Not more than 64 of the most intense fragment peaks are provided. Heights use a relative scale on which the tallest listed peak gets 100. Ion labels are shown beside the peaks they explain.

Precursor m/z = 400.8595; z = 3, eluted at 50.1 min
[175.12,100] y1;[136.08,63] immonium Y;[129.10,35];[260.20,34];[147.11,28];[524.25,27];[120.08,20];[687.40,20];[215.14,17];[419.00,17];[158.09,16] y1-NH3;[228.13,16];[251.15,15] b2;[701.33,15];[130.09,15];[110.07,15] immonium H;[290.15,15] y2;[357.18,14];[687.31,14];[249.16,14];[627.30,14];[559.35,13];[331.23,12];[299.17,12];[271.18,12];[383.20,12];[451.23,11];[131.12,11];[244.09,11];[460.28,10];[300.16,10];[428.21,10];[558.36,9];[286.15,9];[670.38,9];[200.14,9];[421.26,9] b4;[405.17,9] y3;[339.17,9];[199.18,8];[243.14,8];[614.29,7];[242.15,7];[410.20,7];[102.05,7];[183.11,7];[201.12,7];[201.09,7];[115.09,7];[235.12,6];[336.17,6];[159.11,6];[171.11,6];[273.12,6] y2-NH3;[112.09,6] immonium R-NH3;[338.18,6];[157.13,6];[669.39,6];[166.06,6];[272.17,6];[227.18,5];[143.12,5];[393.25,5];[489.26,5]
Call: IHLGPDYDDR [98%]
Calculated monoisotopic mass: 1199.5571 Da
Mass error: -0.4 ppm
Matched intensity: 29%
Measured neutral mass: 1199.557 Da

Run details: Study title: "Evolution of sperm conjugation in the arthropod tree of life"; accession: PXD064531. The sample: organism: Cuerna striata; material: spermatostyles (pooled from several males); extract: SDS-PAGE gel slice, in-gel tryptic digest; fraction: gel slice 2. The digesting enzyme was trypsin. The measurements were made on Orbitrap Fusion Lumos.